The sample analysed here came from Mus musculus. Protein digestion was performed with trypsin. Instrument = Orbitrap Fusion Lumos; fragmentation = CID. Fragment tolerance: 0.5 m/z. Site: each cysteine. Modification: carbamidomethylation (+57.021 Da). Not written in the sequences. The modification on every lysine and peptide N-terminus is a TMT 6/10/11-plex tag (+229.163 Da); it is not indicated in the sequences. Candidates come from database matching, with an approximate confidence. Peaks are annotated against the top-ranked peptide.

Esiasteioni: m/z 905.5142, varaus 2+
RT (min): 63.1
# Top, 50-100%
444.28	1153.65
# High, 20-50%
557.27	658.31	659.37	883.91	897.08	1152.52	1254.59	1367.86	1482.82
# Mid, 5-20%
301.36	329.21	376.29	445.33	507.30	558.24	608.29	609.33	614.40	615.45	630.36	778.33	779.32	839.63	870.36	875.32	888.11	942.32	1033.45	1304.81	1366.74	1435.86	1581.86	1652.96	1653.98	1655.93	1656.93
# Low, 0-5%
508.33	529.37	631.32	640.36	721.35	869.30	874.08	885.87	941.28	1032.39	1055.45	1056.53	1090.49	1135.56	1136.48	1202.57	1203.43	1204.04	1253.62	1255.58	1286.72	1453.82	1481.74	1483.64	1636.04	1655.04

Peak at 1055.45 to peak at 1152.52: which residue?
It works out to 97.07, which fits proline (P) (residue mass 97.05).

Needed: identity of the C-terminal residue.
Lysine (K).

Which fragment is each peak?
376.29 is y1 +K; 507.30 is y2 +M; 608.29 is y3 +T; 721.35 is y4 +L; 778.33 is y5 +G; 1055.45 is y7 +NY; 1152.52 is y8 +P; 1253.62 is y9 +T; 1366.74 is y10 +L; 1481.74 is y11 +D; 329.21 is b1 +V; 444.28 is b2 +D; 557.27 is b3 +L; 658.31 is b4 +T; 869.30 is b6 +PN; 1032.39 is b7 +Y; 1202.57 is b9 +GL; 1135.56 is y8-NH3; 640.36 is b4-H2O; 1286.72 is b10-NH3; 529.37 is a3; 630.36 is a4; 445.33 is b2 iso1; 558.24 is b3 iso1; 659.37 is b4 iso1

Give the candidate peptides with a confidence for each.
* VDLTPNYGLTMK - 0.99

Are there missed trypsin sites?
No missed sites.

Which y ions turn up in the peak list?
y1, y2, y3, y4, y5, y7, y8, y9, y10 and y11.

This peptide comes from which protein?
Cytochrome P450 1A2 (Cyp1a2, P00186), residues 487 to 498.

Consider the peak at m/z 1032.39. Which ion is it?
m/z 1032.39 corresponds to b7, i.e. the first 7 residues (VDLTPNY), charge 1+.